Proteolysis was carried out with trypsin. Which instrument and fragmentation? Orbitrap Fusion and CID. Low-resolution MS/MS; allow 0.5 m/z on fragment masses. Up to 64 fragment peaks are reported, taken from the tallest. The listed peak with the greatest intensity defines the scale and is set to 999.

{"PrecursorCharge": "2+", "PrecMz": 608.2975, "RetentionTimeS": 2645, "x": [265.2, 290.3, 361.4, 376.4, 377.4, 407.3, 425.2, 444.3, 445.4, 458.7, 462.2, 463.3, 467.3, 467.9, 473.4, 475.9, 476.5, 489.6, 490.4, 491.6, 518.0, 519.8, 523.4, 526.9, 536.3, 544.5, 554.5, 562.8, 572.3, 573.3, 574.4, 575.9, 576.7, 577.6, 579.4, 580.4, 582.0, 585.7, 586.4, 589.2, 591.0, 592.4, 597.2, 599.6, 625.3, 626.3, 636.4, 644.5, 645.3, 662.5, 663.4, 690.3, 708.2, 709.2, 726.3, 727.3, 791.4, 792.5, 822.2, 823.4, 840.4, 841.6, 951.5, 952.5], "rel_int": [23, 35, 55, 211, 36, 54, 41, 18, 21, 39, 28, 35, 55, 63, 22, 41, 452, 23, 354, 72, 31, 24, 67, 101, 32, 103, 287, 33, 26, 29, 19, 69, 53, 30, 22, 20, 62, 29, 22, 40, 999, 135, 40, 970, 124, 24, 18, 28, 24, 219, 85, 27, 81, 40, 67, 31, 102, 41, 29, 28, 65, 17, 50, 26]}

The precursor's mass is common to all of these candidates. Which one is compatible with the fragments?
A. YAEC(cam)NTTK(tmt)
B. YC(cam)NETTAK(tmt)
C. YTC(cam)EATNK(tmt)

C: YTC(cam)EATNK(tmt). Matched b and y fragment ions: 4 for A, 3 for B and 14 for C.

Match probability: 0.99
Marked peaks: 376.4 = y1 | 490.4 = y2 | 662.5 = y4 | 791.4 = y5 | 951.5 = y6 | 476.5 = y6(2+) | 526.9 = y7(2+) | 265.2 = b2 | 425.2 = b3 | 554.5 = b4 | 625.3 = b5 | 726.3 = b6 | 840.4 = b7 | 473.4 = y2-NH3 | 644.5 = y4-H2O | 407.3 = b3-H2O | 536.3 = b4-H2O | 708.2 = b6-H2O | 599.6 = prec-H2O(2+) | 377.4 = y1 iso1 | 491.6 = y2 iso1 | 626.3 = b5 iso1 | 663.4 = y4 iso1 | 709.2 = b6-H2O iso1 | 727.3 = b6 iso1 | 792.5 = y5 iso1 | 841.6 = b7 iso1 | 952.5 = y6 iso1